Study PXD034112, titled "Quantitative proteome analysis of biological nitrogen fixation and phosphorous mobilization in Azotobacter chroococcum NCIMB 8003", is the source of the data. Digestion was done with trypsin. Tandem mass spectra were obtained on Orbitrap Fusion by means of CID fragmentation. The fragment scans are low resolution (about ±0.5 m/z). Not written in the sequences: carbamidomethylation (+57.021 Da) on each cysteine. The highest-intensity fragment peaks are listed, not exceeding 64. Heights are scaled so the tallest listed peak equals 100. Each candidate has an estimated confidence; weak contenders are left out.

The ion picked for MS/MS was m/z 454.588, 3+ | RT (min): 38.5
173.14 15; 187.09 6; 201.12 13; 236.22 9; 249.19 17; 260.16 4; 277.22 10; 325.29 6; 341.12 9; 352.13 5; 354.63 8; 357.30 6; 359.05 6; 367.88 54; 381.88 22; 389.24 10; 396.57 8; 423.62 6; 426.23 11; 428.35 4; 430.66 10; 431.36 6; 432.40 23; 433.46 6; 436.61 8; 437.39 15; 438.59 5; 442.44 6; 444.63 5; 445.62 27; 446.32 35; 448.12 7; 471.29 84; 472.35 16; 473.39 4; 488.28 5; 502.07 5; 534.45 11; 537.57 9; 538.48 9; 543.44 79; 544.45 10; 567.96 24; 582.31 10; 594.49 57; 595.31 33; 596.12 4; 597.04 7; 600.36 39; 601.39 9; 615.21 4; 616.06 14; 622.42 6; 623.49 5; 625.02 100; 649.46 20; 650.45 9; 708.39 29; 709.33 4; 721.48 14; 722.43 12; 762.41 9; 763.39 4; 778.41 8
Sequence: LYKDEIEPNLK (0.99)
Calculated mass: 1360.7238 Da | Explained intensity: 47% | Backbone bonds with an ion: 6 of 10 | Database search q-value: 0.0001 | Neutral mass: 1360.742 Da
Peak annotations:
236.22,y4(2+)
249.19,a2
260.16,y2
277.22,b2
325.29,b5(2+)
381.88,b6(2+)
437.39,b7-H2O(2+)
446.32,b7(2+)
471.29,y4
472.35,y4 13C
543.44,y9(2+)
600.36,y5
601.39,y5 13C
625.02,y10(2+)
649.46,b5
650.45,b5 13C
762.41,b6
763.39,b6 13C